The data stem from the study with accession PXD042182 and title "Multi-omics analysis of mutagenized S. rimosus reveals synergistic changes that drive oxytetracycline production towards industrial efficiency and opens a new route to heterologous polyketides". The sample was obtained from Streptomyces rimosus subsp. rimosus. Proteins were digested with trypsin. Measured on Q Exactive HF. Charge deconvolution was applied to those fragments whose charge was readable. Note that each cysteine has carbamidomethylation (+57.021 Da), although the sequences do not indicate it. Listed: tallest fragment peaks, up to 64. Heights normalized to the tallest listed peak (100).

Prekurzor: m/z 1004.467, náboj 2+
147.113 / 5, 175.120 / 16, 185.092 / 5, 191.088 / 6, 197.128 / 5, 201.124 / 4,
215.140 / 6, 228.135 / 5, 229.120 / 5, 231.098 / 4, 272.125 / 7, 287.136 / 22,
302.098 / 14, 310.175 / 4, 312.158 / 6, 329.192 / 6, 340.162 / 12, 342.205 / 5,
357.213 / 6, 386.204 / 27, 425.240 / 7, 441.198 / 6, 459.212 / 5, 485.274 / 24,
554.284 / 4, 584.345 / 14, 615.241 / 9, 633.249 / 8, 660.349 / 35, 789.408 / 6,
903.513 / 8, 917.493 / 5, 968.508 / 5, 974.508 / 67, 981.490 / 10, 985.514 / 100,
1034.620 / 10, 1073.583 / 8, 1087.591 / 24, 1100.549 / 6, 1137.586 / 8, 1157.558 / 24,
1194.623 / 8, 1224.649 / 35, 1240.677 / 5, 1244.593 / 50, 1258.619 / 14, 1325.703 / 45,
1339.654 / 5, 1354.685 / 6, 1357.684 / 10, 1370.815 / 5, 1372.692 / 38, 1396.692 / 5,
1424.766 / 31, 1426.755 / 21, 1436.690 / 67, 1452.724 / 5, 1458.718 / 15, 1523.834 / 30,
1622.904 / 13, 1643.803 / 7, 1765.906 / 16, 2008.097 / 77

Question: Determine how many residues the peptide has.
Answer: Its length is 19 residues.

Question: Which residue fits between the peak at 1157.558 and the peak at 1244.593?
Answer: The observed gap, 87.035, agrees with the residue mass of serine (S), 87.032.

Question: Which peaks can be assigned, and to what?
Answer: 175.120 y1 +R | 329.192 y3 +GP | 660.349 y6 +PAY | 985.514 y9 +PVE | 1100.549 y10 +D | 1157.558 y11 +G | 1244.593 y12 +S | 1357.684 y13 +L | 1458.718 y14 +T | 302.098 b3 +DAD | 1339.654 y13-H2O | 633.249 b6-H2O | 312.158 int DPV | 441.198 int DPVE

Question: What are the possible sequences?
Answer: DADFTTLSGDPVEPAYGPR
Probability: 0.99

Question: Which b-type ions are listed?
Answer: b3.

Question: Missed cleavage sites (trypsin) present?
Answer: Missed cleavages: none.

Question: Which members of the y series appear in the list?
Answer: y1, y3, y6, y9, y10, y11, y12, y13 and y14.

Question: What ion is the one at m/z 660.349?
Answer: The peak at m/z 660.349 is y6: the last 6 residues (PAYGPR), charge 1+.